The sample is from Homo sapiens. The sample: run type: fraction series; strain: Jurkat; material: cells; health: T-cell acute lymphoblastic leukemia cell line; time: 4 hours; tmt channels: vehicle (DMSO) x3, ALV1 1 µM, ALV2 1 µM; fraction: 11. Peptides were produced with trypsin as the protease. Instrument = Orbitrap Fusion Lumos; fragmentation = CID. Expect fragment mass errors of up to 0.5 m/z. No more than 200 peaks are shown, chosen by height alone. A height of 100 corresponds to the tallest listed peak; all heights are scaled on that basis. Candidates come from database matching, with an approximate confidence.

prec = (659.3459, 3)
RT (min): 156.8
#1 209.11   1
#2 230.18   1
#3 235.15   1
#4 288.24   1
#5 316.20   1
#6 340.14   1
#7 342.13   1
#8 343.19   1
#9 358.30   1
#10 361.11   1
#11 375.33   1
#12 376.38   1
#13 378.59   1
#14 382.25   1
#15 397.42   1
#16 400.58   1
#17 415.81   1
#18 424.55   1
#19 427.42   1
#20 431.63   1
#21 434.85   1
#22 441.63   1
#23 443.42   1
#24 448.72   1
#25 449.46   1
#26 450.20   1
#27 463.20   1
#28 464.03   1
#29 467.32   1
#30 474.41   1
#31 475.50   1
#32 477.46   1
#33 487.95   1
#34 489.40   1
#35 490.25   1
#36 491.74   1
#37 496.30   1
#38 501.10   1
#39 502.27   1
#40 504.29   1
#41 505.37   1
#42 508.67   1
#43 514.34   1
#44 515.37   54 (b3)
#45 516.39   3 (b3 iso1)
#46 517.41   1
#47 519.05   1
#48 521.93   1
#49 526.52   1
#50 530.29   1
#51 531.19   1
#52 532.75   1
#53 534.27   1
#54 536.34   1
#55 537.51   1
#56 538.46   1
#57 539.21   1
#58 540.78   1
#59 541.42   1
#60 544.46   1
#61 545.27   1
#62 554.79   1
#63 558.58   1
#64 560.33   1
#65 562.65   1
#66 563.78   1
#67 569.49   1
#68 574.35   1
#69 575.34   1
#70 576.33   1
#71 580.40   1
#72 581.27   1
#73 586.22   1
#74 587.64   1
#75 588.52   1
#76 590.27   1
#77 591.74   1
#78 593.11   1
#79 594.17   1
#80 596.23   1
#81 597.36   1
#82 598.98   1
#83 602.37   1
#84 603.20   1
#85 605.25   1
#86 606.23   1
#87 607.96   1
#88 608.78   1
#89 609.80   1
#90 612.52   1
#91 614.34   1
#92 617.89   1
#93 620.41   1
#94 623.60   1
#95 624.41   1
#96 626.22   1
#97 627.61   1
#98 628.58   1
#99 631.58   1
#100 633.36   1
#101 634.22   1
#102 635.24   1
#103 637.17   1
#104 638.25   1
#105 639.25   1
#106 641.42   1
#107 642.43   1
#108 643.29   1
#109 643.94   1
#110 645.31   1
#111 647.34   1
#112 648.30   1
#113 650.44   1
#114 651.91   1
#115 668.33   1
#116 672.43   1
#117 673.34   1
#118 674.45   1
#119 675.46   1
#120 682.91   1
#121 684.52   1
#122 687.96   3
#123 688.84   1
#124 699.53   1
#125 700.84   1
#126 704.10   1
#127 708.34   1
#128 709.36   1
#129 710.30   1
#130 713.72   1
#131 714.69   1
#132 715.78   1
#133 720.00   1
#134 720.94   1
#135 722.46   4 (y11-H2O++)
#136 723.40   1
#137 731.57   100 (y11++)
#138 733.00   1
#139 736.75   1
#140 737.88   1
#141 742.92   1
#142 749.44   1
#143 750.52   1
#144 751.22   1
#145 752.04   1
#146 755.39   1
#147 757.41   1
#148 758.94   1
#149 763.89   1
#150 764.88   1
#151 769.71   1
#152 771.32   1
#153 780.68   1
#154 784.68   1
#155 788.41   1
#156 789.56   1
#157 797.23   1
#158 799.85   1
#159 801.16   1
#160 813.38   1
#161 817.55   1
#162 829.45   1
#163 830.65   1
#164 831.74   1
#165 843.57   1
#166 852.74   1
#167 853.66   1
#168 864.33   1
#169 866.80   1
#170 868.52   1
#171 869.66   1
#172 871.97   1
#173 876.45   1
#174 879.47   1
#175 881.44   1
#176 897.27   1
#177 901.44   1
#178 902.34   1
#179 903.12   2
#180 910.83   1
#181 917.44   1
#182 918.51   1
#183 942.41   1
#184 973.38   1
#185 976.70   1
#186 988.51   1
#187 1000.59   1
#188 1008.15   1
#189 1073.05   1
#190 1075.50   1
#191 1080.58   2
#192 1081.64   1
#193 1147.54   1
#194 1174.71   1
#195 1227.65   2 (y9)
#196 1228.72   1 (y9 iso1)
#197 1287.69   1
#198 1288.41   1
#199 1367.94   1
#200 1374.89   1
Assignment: [TMT6plex]-LGDPHFYQDSLWLR
Match probability: 0.90
Calculated monoisotopic mass: 1975.0155 Da
Precursor error: +0.2 ppm
Source protein: Transmembrane protein 138 (TMEM138, Q9NPI0)
Residues: 141-154
Observed mass: 1975.016 Da
Residues the ladder does not order: L1-D3, P4-H5, F6-R14